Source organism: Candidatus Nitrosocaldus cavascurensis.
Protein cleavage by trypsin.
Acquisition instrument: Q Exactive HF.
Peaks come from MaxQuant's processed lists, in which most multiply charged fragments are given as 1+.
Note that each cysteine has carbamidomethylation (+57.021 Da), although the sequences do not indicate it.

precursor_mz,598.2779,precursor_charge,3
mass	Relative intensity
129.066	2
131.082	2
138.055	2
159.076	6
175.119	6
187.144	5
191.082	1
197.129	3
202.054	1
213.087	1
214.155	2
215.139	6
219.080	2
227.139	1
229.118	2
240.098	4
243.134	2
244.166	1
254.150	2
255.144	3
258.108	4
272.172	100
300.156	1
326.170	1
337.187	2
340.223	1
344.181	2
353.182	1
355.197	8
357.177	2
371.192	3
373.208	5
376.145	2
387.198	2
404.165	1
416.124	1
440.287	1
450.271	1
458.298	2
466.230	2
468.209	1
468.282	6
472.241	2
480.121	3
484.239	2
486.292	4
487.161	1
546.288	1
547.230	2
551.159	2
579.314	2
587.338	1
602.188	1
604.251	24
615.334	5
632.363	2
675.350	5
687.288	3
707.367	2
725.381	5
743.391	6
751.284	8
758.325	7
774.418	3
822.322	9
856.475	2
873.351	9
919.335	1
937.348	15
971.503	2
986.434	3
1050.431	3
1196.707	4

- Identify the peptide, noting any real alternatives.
  TGLTLEQIDAM[+15.9949]GCDPR [firm, 99%]

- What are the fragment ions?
  131.082 -> a(2) | 159.076 -> b(2) | 175.119 -> y(1) | 187.144 -> internal LT-CO | 197.129 -> internal LT-H2O | 213.087 -> internal DP | 215.139 -> internal LT | 219.080 -> internal AM[+15.9949] | 229.118 -> internal ID | 240.098 -> internal EQ-H2O | 243.134 -> internal LE | 244.166 -> a(3) | 254.150 -> b(3)-H2O | 255.144 -> y(2)-NH3 | 258.108 -> internal EQ | 272.172 -> y(2) | 300.156 -> internal IDA | 326.170 -> internal TLE-H2O | 344.181 -> internal TLE | 353.182 -> internal LEQ-H2O | 355.197 -> b(4)-H2O | 357.177 -> internal QID | 371.192 -> internal LEQ | 373.208 -> b(4) | 376.145 -> y(6)^2+ | 387.198 -> y(3) | 458.298 -> a(5) | 468.282 -> b(5)-H2O | 472.241 -> internal TLEQ | 480.121 -> internal M[+15.9949]GCD | 486.292 -> b(5) | 547.230 -> y(4) | 587.338 -> a(6) | 604.251 -> y(5) | 615.334 -> b(6) | 687.288 -> y(6)-CH4SO | 725.381 -> b(7)-H2O | 743.391 -> b(7) | 751.284 -> y(6) | 758.325 -> y(7)-CH4SO | 822.322 -> y(7) | 856.475 -> b(8) | 873.351 -> y(8)-CH4SO | 919.335 -> y(8)-H2O | 937.348 -> y(8) | 971.503 -> b(9) | 986.434 -> y(9)-CH4SO | 1050.431 -> y(9)